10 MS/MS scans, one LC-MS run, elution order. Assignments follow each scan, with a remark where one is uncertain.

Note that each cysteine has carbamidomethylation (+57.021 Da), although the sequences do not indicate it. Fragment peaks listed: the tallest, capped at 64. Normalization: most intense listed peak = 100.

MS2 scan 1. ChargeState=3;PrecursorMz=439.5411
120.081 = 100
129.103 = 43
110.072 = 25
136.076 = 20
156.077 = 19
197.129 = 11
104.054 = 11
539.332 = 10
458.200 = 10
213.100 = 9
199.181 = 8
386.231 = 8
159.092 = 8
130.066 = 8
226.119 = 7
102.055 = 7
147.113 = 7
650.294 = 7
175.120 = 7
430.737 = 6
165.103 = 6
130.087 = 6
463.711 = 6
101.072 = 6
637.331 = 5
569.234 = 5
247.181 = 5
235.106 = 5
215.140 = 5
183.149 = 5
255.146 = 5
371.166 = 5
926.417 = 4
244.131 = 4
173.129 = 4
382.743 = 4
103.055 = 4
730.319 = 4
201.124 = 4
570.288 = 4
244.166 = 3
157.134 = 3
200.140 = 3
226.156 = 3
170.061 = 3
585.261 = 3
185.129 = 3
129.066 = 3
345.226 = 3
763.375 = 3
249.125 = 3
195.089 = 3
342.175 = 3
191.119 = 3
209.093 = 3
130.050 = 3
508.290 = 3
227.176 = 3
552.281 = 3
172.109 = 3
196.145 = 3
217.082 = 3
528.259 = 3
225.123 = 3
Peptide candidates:
#1 FDKPGWQSGTGH (confidence 0.85)
Error: +5.2 ppm; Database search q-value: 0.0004
Ion assignments: imm F = 120.08, imm H = 110.07, y1 = 156.08, y5 = 458.20, y2 = 213.10, imm W = 159.09, y9^2 = 463.71, imm Q = 101.07, y6-17 = 569.23, a2 = 235.11, y4 = 371.17, y9 = 926.42, y2-18 = 195.09

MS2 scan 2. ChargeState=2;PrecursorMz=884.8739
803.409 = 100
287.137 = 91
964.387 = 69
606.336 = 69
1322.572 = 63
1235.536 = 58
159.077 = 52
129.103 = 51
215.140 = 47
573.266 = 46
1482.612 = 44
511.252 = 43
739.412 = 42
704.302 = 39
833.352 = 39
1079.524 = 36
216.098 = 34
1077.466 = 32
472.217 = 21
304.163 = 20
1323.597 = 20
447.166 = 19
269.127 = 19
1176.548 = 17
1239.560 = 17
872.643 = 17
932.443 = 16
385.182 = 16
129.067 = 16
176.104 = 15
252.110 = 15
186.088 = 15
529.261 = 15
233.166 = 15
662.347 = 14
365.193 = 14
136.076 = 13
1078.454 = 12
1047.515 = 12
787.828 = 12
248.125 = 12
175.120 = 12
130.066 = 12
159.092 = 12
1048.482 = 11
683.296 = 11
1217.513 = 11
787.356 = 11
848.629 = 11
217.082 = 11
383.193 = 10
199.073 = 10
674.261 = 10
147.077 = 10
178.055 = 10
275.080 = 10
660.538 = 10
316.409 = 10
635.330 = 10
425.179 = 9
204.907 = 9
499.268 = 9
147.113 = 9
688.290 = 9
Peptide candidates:
#1 TGQCSGTIMEMTSHTQ (confidence 0.99)
Error: +6.0 ppm; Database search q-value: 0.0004
Ion assignments: b3 = 287.14, y8 = 964.39, y12 = 1322.57, y11 = 1235.54, b2 = 159.08, int TI = 215.14, y5 = 573.27, y13 = 1482.61, y6 = 704.30, y7 = 833.35, y9 = 1077.47, y4 = 472.22, b4 = 447.17, b3-18 = 269.13, y3 = 385.18, y1-18 = 129.07, int GQ = 186.09, y2 = 248.13, y11-18 = 1217.51, b8-18 = 787.36, b7-18 = 674.26, y1 = 147.08

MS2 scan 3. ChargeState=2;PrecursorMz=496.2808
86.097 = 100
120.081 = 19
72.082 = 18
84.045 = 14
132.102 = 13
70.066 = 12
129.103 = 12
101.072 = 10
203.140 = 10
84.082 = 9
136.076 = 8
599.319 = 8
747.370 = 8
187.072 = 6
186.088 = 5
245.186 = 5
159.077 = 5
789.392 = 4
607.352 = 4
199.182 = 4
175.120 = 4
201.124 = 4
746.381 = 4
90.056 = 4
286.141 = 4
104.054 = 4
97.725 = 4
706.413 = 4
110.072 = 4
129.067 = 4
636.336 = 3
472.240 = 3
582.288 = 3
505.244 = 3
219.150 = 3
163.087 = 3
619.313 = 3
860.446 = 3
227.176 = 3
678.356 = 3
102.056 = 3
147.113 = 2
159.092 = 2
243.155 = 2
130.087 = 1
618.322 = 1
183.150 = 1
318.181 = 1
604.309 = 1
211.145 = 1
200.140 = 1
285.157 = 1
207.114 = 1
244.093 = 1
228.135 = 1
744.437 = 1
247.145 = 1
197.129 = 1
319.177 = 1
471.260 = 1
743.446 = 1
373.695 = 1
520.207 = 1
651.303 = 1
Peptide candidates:
#1 KVEDFQLL (confidence 0.45)
Ion assignments: imm L/I = 86.10, imm F = 120.08, imm V = 72.08, imm E-18 = 84.05, y1 = 132.10, imm Q = 101.07, imm K-17 = 84.08, b6 = 747.37, y2 = 245.19, y6-18 = 746.38, b4 = 472.24, b5 = 619.31, b7 = 860.45, y2-18 = 227.18, imm E = 102.06, y5-17 = 618.32, b2-17 = 211.15, int EDFQ = 520.21

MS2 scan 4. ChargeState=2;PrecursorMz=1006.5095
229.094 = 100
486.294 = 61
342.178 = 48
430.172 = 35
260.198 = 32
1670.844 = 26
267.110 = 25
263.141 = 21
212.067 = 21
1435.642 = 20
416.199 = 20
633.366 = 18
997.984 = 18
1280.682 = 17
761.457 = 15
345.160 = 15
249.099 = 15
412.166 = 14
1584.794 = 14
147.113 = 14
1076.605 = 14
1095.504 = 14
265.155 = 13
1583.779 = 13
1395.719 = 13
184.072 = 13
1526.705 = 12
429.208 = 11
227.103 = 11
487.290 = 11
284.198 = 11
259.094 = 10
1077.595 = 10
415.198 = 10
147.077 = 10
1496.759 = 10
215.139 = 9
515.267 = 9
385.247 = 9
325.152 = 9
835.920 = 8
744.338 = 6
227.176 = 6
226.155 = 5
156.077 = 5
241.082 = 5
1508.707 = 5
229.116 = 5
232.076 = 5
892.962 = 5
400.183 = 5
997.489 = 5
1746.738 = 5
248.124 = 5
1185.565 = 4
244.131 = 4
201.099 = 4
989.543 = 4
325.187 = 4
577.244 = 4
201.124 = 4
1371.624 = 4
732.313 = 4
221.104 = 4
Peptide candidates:
#1 NNLSSTDGFSLDKFPEIK (confidence 0.99)
Error: +7.3 ppm; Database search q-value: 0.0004
Ion assignments: b2 = 229.09, y4 = 486.29, b3 = 342.18, y2 = 260.20, y15 = 1670.84, b2-17 = 212.07, y5 = 633.37, precursor-17^2 = 997.98, y11 = 1280.68, y6 = 761.46, y14 isotope = 1584.79, y1 = 147.11, y9 = 1076.61, y14 = 1583.78, y12 = 1395.72, b14 = 1526.71, b4 = 429.21, int PE = 227.10, y13 = 1496.76, b3-17 = 325.15, y15^2 = 835.92, b14-18 = 1508.71, precursor-18^2 = 997.49, int DK = 244.13, a2 = 201.10, int LS = 201.12, b7 = 732.31

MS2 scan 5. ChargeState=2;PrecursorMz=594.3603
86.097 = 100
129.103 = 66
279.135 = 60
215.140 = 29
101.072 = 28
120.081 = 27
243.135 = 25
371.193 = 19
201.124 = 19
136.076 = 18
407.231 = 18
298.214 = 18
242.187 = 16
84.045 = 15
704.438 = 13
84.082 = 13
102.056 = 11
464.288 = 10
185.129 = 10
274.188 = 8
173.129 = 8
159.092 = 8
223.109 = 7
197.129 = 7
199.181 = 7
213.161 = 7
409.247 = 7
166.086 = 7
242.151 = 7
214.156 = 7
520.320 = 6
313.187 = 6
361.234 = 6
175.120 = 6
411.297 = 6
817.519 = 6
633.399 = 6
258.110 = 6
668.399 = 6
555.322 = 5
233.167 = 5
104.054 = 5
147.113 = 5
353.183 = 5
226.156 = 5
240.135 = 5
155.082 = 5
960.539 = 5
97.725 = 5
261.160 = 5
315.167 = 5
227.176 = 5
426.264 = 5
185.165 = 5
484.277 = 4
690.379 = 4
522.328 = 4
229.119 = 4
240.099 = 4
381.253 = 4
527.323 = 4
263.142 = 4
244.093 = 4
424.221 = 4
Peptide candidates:
#1 VEAAIALQFLI (confidence 0.80)
Ion assignments: imm L/I = 86.10, imm Q = 101.07, imm F = 120.08, b4 = 371.19, a2 = 201.12, int IAL = 298.21, imm E-18 = 84.05, y6 = 704.44, imm E = 102.06, y4 = 520.32, int ALQ = 313.19, y7 = 817.52, y5 = 633.40, b7 = 668.40, b4-18 = 353.18, y2-18 = 227.18, b5 = 484.28, b2 = 229.12

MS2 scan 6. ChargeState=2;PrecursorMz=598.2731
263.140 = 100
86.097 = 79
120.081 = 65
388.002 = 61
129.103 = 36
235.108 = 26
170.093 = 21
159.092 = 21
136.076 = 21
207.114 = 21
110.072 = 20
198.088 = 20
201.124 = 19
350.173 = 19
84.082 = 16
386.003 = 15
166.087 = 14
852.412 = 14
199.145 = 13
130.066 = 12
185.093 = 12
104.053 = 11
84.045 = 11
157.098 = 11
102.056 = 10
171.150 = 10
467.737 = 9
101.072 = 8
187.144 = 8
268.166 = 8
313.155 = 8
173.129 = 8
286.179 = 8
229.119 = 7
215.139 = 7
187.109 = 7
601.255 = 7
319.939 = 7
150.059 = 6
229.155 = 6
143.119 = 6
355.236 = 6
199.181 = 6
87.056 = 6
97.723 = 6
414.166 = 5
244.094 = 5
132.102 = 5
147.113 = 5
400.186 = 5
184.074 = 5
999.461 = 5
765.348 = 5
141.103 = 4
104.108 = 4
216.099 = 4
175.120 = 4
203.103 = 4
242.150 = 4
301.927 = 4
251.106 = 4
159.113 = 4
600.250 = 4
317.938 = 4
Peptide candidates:
#1 VSENTWESPF (confidence 0.45)
Ion assignments: y2 = 263.14, imm F = 120.08, imm W = 159.09, y3 = 350.17, y1 = 166.09, imm E-18 = 84.05, imm E = 102.06, b2 = 187.11, imm N = 87.06, a2 = 159.11

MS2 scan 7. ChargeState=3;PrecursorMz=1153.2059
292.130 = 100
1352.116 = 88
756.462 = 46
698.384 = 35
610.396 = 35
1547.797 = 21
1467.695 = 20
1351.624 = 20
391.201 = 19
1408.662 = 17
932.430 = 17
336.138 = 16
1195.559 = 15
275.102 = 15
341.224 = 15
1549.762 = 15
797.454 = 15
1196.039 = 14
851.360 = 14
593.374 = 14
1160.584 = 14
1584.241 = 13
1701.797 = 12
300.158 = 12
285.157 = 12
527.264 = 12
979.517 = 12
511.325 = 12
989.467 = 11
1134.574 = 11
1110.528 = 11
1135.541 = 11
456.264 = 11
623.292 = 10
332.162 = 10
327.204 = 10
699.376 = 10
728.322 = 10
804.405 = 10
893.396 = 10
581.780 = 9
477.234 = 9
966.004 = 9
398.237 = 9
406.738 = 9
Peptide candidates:
#1 YQVSYLPNTPGDYVTHCTFN(deam)GEDVPESPLR picked at isotope +1 (confidence 0.55)
#2 YQVSYLPN(deam)TPGDYVTHCTFNGEDVPESPLR picked at isotope +1 (confidence 0.05)
Ion assignments (first sequence): b2 = 292.13, y24^2 = 1352.12, y6 = 698.38, b3 = 391.20, y25^2 = 1408.66, y11-18 = 1195.56, b2-17 = 275.10, y7 = 797.45, y21^2 = 1196.04, b17-18^2 = 989.47, b5-18 = 623.29

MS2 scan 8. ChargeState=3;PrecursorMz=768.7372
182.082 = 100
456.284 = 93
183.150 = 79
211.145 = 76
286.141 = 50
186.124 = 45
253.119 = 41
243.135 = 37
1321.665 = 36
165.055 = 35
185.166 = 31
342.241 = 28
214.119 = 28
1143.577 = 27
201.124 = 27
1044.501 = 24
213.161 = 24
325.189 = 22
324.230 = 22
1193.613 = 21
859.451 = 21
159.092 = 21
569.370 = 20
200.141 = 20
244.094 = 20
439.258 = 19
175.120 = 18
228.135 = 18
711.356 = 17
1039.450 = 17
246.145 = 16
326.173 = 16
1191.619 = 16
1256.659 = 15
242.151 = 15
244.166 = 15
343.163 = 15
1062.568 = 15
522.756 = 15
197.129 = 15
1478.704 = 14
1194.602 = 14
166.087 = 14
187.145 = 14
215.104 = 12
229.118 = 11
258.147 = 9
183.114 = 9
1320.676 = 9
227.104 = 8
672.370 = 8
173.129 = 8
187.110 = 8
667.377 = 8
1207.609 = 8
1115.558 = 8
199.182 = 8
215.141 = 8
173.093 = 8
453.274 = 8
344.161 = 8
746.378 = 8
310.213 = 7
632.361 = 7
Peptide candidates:
#1 KQTGGSLEDQVIQTNPILEAY (confidence 0.90)
Error: +11.0 ppm; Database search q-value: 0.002
Ion assignments: y1 = 182.08, y2 = 253.12, b11 = 1143.58, b10 = 1044.50, b12 = 1256.66, b10^2 = 522.76, b7 = 672.37

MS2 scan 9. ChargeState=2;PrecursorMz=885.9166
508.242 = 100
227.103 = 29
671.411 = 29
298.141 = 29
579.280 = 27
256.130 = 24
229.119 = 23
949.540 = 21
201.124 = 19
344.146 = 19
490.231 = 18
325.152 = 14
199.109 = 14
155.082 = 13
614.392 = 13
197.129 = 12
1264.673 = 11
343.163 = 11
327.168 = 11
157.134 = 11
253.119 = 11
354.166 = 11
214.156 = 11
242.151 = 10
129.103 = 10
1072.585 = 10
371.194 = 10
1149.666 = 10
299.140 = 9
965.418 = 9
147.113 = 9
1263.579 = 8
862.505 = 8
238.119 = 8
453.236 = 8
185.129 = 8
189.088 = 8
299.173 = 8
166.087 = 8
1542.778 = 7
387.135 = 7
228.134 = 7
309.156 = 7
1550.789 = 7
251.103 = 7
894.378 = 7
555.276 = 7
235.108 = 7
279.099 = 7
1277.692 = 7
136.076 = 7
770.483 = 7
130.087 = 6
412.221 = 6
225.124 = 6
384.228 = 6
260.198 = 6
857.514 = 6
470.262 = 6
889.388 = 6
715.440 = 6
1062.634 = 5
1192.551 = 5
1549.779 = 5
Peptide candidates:
#1 AINPECGFFGVAPGTSF (confidence 0.99)
Error: +5.8 ppm; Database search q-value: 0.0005
Ion assignments: y5 = 508.24, y6 = 579.28, int PGT = 256.13, y5-18 = 490.23, int PGTS = 343.16, int APGT = 327.17, a2 = 157.13, y2 = 253.12, y3 = 354.17, b12 = 1263.58, int PGT-18 = 238.12, b2 = 185.13, b3 = 299.17, y1 = 166.09, int PEC = 387.14, int GVA = 228.13, y2-18 = 235.11, b8 = 889.39, b11 = 1192.55

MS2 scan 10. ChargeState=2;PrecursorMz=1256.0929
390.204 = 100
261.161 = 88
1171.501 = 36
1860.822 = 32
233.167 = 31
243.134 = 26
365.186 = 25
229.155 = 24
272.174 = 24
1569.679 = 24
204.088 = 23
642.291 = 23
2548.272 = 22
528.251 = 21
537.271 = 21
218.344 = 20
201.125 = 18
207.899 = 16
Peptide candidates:
#1 FLELFGSFGNNLGDDEINYSMK picked at isotope +1 (confidence 0.90)
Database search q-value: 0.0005
Ion assignments: b3 = 390.20, b2 = 261.16, y10 = 1171.50, y17 = 1860.82, a2 = 233.17, int LE = 243.13, y3 = 365.19, y14 = 1569.68, y5 = 642.29, y4 = 528.25

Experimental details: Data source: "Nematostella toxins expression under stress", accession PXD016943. Sample: Nematostella vectensis. The sample: material: whole polyps (3 females pooled); strain: North Carolina population; treatment: control (20 °C, normal conditions). Proteins were subjected to digestion with trypsin. Instrument: Q Exactive (fragmentation by HCD).